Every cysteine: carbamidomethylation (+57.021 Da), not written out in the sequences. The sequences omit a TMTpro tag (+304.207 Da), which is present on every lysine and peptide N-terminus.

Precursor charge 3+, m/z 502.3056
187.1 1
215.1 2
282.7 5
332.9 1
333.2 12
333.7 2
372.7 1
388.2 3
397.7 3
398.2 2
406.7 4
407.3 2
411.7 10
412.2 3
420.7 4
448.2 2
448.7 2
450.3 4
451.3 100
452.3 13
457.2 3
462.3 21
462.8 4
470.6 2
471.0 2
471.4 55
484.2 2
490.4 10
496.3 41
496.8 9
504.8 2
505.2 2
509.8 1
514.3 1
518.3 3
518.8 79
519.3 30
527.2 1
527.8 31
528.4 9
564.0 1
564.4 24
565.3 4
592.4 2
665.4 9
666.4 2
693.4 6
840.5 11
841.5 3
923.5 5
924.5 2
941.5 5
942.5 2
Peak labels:
451.3: y1
564.4: y2
282.7: y2++
665.4: y3
333.2: y3++
406.7: y4++
457.2: y5++
592.4: b2
693.4: b3
840.5: b4
420.7: b4++
941.5: b5
471.4: b5++
527.8: b6++
397.7: y4-H2O++
411.7: b4-H2O++
923.5: b5-H2O
462.3: b5-H2O++
518.8: b6-H2O++
496.3: parent-H2O+++
452.3: y1 M+1
565.3: y2 M+1
666.4: y3 M+1
841.5: b4 M+1
924.5: b5-H2O M+1
942.5: b5 M+1
Rank 1: TWTFTLK, probability 0.99
Modifications: only the fixed ones; Elemental formula: C60[13C]14H115N11[15N]4O17; Calculated monoisotopic mass: 1503.8946 Da; Explained intensity: 81%; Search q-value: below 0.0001; Species: Streptomyces formicae; Precursor neutral mass: 1503.895 Da; Residues whose order the peaks leave open: T1-W2

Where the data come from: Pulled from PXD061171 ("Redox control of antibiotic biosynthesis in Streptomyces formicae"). Sample: Streptomyces formicae. The peptides come from proteins digested with trypsin. Precursors were fragmented using CID; instrument: Orbitrap Eclipse. Fragment m/z values are accurate only to about 0.5.